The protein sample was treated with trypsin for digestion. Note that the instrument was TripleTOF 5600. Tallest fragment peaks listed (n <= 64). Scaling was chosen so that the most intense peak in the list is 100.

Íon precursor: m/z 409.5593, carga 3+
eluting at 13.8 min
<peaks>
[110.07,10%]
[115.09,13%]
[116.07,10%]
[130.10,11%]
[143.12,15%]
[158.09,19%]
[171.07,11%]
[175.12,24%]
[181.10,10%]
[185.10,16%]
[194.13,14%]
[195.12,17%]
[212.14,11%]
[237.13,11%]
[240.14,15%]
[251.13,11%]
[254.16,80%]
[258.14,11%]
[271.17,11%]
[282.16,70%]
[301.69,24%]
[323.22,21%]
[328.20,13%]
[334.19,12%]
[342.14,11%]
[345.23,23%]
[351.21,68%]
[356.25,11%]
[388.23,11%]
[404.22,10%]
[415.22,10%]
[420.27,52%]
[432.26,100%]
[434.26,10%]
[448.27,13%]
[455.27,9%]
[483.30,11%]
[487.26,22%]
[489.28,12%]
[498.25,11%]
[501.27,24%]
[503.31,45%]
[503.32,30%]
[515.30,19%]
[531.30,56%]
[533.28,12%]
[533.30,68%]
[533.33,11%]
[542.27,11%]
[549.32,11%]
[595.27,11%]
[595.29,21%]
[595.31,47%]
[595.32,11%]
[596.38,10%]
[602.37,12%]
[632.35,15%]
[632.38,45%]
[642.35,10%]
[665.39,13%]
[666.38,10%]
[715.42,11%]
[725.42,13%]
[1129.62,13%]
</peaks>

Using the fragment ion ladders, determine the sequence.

Taking the precursor at m/z 409.5593 with its charge of 3+, we get a neutral mass of 1225.656 Da.

For the y series, read from the C-terminus and start from water plus a proton (19.018):
y1 175.12: +156.10 = R
y3 345.23: +170.11 = tentatively A + V, or G + L/I, order unknown
y4 432.26: +87.03 = S
y5 533.30: +101.04 = T
y6 632.38: +99.08 = V
y 1129.62: +497.24 = an unresolved gap
Difference between MH+ and the last y ion: 97.04 = P

b ions: N-terminus first, starting mass one proton (1.007):
b2 254.16: +253.15 = tentatively P + R, order unknown
b3 351.21: +97.05 = P
b4 448.27: +97.06 = P
b5 595.31: +147.04 = M(+15.99)

Joining the ladders at b 254.16 and y 1129.62: 156.11 = R

That gives PRPPM(ox)VTS{170.11}R; these steps do not settle the rest.

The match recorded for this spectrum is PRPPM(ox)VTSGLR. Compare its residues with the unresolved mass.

170.11: GL, 170.106 by calculation
Its calculated mass is 1225.660 Da, and the precursor gives 1225.656.

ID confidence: 99%
Marked peaks:
158.09,y1-17
175.12,y1
195.12,PP internal
237.13,b2-17
240.14,SGL-18 internal
254.16,b2
258.14,SGL internal
271.17,y2-17
323.22,a3
328.20,y3-17
334.19,b3-17
342.14,PPM(ox) internal
345.23,y3
351.21,b3
388.23,parent-64(3+)
415.22,y4-17
420.27,a4
432.26,y4
448.27,b4
455.27,y9-64(2+)
487.26,y9(2+)
498.25,RPPM(ox) internal
515.30,y5-18
531.30,b5-64
533.30,y5
542.27,PPM(ox)VT internal
595.31,b5
632.38,y6
715.42,y7-64
1129.62,y10